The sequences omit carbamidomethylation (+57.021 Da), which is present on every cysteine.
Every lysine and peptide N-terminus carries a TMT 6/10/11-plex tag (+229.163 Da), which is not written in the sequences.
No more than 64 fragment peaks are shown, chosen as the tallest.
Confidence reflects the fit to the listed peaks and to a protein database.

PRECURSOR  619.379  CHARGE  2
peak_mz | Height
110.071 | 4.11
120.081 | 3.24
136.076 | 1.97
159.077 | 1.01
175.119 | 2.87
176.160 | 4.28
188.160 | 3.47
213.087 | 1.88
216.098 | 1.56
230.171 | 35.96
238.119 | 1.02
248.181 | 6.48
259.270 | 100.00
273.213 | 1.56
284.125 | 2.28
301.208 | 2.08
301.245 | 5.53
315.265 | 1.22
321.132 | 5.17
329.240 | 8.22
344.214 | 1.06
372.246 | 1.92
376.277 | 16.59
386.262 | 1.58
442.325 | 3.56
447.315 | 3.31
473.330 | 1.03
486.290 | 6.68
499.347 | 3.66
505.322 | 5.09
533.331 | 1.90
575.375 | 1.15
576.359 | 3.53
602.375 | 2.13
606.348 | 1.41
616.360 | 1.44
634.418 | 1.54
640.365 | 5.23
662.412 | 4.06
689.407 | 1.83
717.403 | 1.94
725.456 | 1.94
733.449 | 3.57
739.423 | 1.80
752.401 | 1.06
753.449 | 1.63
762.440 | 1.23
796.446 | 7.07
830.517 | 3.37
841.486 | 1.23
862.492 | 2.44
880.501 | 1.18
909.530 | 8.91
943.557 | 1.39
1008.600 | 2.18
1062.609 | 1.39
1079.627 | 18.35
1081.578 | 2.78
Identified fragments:
intact tag: 230.17
y1: 376.28
y6: 909.53
b1: 329.24
y5: 796.45
a1: 301.25
y2: 505.32
b4: 662.41
b3: 499.35
b5: 733.45
b2: 442.33
y3: 576.36
b6: 862.49
immonium Y: 136.08
y4: 739.42
a4: 634.42
Peptide: VLGYAEK
Probability correct: 0.99
Close rivals: none
Modifications: only the fixed ones
Molecular formula: C52[13C]8H98N10[15N]2O15
Matched intensity: 35%
Backbone bonds with an ion: 6 of 6
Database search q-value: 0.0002

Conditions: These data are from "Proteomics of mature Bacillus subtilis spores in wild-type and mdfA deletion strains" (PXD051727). Origin (species): Bacillus subtilis PY79. Recorded for this sample: strain: PY79; material: mature spores; extract: high pH reversed-phase peptide fraction; fraction: 4. Peptides were generated by digestion with trypsin. Data were collected on Orbitrap Fusion.